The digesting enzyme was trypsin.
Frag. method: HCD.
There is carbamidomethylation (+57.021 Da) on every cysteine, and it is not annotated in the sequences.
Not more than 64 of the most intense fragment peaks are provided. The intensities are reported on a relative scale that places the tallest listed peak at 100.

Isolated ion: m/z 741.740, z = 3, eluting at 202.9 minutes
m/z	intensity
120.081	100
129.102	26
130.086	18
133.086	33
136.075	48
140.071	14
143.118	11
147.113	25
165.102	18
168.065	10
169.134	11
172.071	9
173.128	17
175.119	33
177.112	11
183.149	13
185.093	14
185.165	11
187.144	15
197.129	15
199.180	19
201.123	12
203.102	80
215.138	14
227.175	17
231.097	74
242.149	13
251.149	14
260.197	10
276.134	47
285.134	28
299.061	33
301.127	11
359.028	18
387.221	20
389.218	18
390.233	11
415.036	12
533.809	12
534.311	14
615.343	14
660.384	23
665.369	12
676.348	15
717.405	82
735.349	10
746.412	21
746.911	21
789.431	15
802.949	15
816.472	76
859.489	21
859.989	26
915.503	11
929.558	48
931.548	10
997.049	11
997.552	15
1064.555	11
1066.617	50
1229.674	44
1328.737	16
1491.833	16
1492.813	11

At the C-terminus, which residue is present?
Arginine, written R.

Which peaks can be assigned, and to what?
120.081 is Imm-F, 136.075 is Imm-Y, 175.119 is y1, 199.180 is LL-CO internal, 203.102 is a2, 227.175 is LL internal, 231.097 is b2, 242.149 is QL internal, 251.149 is HL internal, 276.134 is FQ internal, 301.127 is YH internal, 389.218 is FQL internal, 533.809 is y9²⁺, 534.311 is y9²⁺ iso1, 615.343 is y10²⁺, 660.384 is y5, 717.405 is y6, 746.412 is y12²⁺, 746.911 is y12²⁺ iso1, 802.949 is y13²⁺, 816.472 is y7, 859.489 is y14²⁺, 859.989 is y14²⁺ iso1, 929.558 is y8, 997.049 is y16²⁺, 997.552 is y16²⁺ iso1, 1066.617 is y9, 1229.674 is y10, 1328.737 is y11, 1491.833 is y12

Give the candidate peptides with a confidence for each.
TEFQLLYVYHLVGPFLQR
How sure: probable
Next best: nothing close